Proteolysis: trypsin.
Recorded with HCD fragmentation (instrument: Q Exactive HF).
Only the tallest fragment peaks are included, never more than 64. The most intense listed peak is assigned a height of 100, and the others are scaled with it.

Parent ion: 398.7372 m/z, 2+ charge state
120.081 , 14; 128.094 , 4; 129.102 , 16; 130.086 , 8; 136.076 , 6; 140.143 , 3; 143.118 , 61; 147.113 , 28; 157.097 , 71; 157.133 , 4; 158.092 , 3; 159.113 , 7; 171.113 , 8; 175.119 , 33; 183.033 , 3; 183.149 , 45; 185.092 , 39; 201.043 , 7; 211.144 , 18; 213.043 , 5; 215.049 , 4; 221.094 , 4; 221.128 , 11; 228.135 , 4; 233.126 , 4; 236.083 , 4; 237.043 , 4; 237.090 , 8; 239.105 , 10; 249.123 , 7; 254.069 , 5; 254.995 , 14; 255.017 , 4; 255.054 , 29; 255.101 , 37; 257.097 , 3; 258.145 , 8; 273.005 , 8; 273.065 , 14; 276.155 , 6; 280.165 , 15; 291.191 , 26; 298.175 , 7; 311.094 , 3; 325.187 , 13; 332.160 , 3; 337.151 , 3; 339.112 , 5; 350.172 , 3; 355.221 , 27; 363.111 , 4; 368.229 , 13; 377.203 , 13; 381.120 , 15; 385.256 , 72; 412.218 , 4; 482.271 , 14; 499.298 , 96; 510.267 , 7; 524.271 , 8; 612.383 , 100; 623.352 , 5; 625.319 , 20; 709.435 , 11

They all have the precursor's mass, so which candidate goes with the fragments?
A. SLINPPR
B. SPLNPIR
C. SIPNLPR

SPLNPIR (B). Matches among the b and y ions: 3 for A, 9 for B and 7 for C.

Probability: 0.98
Identified fragments:
a2	157.097
y1-NH3	158.092
y1	175.119
int. PL-CO	183.149
b2	185.092
int. PL	211.144
int. LN	228.135
b3-H2O	280.165
b3	298.175
int. PLN	325.187
y6^2	355.221
y3-NH3	368.229
y3	385.256
b4	412.218
y4-NH3	482.271
y4	499.298
y5	612.383
y6	709.435